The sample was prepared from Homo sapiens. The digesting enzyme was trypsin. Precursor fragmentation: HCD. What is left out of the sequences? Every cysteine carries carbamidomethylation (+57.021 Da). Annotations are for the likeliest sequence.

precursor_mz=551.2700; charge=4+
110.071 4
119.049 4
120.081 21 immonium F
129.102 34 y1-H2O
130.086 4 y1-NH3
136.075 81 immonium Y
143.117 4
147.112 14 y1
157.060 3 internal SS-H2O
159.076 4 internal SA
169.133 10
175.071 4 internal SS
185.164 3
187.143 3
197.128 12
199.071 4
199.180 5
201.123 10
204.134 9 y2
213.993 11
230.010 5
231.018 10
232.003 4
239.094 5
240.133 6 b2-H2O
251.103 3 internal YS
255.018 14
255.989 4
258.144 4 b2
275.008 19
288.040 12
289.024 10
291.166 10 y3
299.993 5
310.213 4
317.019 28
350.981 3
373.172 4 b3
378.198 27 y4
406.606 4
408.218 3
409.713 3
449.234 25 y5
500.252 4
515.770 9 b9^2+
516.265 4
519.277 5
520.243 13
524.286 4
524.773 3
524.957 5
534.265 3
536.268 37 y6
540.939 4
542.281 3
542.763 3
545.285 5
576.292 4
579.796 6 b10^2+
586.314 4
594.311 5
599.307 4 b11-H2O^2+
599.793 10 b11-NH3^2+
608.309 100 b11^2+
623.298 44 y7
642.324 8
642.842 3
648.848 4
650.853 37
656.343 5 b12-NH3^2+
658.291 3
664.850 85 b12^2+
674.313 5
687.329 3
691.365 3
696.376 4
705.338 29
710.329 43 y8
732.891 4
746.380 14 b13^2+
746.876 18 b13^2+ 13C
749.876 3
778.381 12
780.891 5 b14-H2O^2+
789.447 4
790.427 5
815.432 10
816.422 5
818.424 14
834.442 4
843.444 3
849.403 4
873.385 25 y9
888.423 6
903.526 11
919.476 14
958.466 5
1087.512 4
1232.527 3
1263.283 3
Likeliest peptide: KEDLFGRPSQGLYSSSASSGK as its M+1 isotope (90%)
Mods: none | Calculated monoisotopic mass: 2200.0760 Da | Share of listed intensity explained: 57% | From protein: E3 ubiquitin-protein ligase UBR5 (UBR5, O95071) | Residues: 2063-2083 | Order not shown by the fragments: K1-E2, L4-S9